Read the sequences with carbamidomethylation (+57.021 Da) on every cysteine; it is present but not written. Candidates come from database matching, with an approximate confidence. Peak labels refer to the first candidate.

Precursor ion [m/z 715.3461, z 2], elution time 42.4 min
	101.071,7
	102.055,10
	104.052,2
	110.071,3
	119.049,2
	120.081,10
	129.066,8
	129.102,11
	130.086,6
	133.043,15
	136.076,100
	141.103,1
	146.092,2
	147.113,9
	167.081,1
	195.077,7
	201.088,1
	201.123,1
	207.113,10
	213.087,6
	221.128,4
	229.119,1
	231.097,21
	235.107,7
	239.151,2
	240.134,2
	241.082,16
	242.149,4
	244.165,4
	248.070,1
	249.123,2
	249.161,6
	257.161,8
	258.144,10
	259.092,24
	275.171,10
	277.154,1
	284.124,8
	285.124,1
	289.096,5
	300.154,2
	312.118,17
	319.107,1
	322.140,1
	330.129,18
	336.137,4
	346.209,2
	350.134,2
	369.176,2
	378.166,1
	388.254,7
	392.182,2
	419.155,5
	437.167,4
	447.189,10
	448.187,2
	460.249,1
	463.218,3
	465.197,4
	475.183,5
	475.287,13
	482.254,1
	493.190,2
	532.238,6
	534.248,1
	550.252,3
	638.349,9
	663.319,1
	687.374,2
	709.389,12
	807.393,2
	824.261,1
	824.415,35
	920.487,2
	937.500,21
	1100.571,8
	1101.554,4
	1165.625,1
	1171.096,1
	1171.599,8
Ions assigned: 147.113 y1, 275.171 y2, 388.254 y3, 475.287 y4, 638.349 y5, 709.389 y6, 824.415 y7, 937.500 y8, 1100.571 y9, 1171.599 y10, 259.092 b2, 330.129 b3, 493.190 b4, 129.102 y1-H2O, 130.086 y1-NH3, 257.161 y2-H2O, 258.144 y2-NH3, 807.393 y7-NH3, 460.249 y8-H2O^2+, 241.082 b2-H2O, 312.118 b3-H2O, 475.183 b4-H2O, 102.055 a1, 231.097 a2, 465.197 a4, 201.088 int EA, 201.123 int SL, 207.113 int AY-CO, 229.119 int ID, 235.107 int AY, 242.149 int LQ, 249.161 int YI-CO, 277.154 int YI, 300.154 int IDA, 322.140 int AYS, 350.134 int DAY, 392.182 int YID, 437.167 int DAYS, 463.218 int AYID, 101.071 Q immonium, 136.076 Y immonium
Proposed peptide: EEAYIDAYSLQK (almost certain, 99%)
PTMs: none; Elemental formula: C64H96N14O23; Theoretical neutral mass: 1428.6773 Da; Mass error: +0.3 ppm; Cleavages seen: 10 of 11; Protein: Bifunctional DNA-directed RNA polymerase subunit beta-beta' (rpoBC, O25806); Species: Helicobacter pylori; Precursor neutral mass: 1428.678 Da; Residues the ladder does not order: none
Probably co-isolated: AGCSCAGPYGHDLLNLNAQK, charge 3, m/z 716.00; its peaks: 129.066 b2, 289.096 b3, 346.209 y3, 687.374 y6, 1165.625 y10

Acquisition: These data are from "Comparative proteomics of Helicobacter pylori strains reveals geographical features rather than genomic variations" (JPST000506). Sample conditions: organism: Helicobacter pylori. Proteins were subjected to digestion with trypsin.